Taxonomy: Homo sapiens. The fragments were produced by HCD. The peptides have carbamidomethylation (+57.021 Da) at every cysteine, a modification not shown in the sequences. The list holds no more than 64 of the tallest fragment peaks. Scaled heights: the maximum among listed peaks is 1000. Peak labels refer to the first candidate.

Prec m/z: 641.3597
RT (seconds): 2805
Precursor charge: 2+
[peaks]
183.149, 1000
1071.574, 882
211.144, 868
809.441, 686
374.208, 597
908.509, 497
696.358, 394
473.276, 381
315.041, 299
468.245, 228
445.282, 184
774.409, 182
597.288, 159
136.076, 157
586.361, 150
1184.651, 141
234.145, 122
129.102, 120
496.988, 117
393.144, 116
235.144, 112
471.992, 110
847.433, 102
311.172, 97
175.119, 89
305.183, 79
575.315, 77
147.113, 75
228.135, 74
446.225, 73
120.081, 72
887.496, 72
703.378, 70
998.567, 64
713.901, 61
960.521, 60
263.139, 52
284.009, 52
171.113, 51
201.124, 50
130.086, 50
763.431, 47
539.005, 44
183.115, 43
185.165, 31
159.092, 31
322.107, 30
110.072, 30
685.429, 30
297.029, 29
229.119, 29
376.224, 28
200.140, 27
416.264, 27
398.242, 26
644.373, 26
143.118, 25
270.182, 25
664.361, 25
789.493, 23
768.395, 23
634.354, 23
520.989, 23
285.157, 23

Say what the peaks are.
y1 +K 147.113
y2 +S 234.145
y3 +A 305.183
y4 +Y 468.245
y5 +E 597.288
y6 +V 696.358
y7 +I 809.441
y8 +V 908.509
y9 +Y 1071.574
y10 +L 1184.651
b2 +PL 211.144
b3 +Y 374.208
b4 +V 473.276
b5 +I 586.361
b6 +V 685.429
y1-H2O 129.102
y1-NH3 130.086
a2 183.149
a4 445.282
internal-VE-CO 201.124
internal-VE 229.119
internal-YV-CO 235.144
internal-YV 263.139
internal-LYV 376.224
imm. Y 136.076

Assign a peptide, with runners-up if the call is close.
PLYVIVEYASK
Match confidence: firm